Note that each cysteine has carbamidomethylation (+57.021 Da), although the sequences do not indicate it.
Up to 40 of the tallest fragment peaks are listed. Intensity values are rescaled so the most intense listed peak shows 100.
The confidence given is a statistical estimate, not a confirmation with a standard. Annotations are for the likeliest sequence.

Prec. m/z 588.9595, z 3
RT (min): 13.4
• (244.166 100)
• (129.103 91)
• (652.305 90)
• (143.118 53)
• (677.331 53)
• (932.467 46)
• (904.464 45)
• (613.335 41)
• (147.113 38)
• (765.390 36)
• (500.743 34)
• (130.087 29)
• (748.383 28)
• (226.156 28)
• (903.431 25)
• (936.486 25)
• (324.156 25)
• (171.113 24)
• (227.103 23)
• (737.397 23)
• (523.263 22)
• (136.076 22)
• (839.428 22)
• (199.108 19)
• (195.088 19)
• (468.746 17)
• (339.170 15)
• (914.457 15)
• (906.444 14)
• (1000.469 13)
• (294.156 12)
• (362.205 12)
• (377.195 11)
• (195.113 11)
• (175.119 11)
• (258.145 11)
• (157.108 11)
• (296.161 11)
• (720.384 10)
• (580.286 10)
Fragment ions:
y1-H2O 129.103
b6 652.305
y6 677.331
y6-CH4SO 613.335
y1 147.113
b7 765.390
y9++ 500.743
y1-NH3 130.087
y8 903.431
y9-CH4SO 936.486
int PPE 324.156
a7 737.397
b5 523.263
y8-CH4SO 839.428
b2 195.088
y9-CH4SO++ 468.746
y6++ 339.170
b3 294.156
b4-H2O 377.195
y2-NH3 258.145
Best candidate: HGVTQELPPEPASM[+15.9949]QK
P(correct): 99%
Modifications: oxidation on M14
Molecular formula: C75H121N21O26S
Calculated mass: 1763.8512 Da
Error: +3.1 ppm
Matched intensity: 56%
Cleavages seen: 8 of 15
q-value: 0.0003
Protein: DUF2934 domain-containing protein (NITMOv2_2963, A0A0K2GEJ1)
Location: 13-28
Organism: Nitrospira moscoviensis
Neutral mass: 1763.857 Da

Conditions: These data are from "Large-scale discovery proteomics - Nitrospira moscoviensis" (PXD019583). Origin (species): Nitrospira moscoviensis. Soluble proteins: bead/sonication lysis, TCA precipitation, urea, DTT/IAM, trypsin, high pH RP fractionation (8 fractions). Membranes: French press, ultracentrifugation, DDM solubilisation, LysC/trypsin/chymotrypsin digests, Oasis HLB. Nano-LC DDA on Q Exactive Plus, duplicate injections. Experimental condition: strain: M-1; genome: NZ_CP011801.1; material: cells; medium: NOB mineral salts medium with nitrite; setting: membrane bioreactor, steady state; extract: membrane protein fraction (DDM solubilised). Peptides were produced with trypsin as the protease.